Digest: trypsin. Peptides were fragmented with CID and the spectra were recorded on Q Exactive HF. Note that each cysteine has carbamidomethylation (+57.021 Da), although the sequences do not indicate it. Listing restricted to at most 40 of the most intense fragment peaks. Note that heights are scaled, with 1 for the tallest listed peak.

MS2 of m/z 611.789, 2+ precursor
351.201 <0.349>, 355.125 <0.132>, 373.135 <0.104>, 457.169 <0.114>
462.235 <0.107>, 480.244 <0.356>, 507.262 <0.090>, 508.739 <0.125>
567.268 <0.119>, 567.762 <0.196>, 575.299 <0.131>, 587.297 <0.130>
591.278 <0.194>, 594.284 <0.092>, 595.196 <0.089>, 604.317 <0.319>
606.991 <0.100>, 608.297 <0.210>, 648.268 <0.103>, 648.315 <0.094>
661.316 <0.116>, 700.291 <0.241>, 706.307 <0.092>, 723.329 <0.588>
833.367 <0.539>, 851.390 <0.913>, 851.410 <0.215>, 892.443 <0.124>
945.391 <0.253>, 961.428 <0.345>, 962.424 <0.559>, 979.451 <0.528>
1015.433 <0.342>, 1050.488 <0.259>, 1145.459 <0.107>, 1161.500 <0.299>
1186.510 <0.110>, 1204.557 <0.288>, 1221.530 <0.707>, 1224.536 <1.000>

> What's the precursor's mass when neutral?
Subtract 1.00728 from the m/z and multiply the result by 2: 1221.563 Da.

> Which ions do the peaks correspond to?
  351.20 y3
  480.24 y4
  608.30 y5
  723.33 y6
  851.39 y7
  979.45 y8
  1050.49 y9
  462.24 y4-H2O
  591.28 y5-NH3
  706.31 y6-NH3
  833.37 y7-H2O
  961.43 y8-H2O
  962.42 y8-NH3
  567.27 y10-H2O^2
  567.76 y10-NH3^2
  355.13 int(DQE-H2O)
  373.14 int(DQE)

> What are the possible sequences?
ATAQQDQEFGK
Posterior probability: 0.99

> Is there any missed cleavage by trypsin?
No missed cleavages.

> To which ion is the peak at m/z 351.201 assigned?
For m/z 351.201, the assignment is y3: the last 3 residues (FGK), charge 1+.

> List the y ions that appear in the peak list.
y3, y4, y5, y6, y7, y8 and y9.

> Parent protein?
Tankyrase 1 binding protein 1 (Tnks1bp1, B9EKJ7), residues 936 to 946.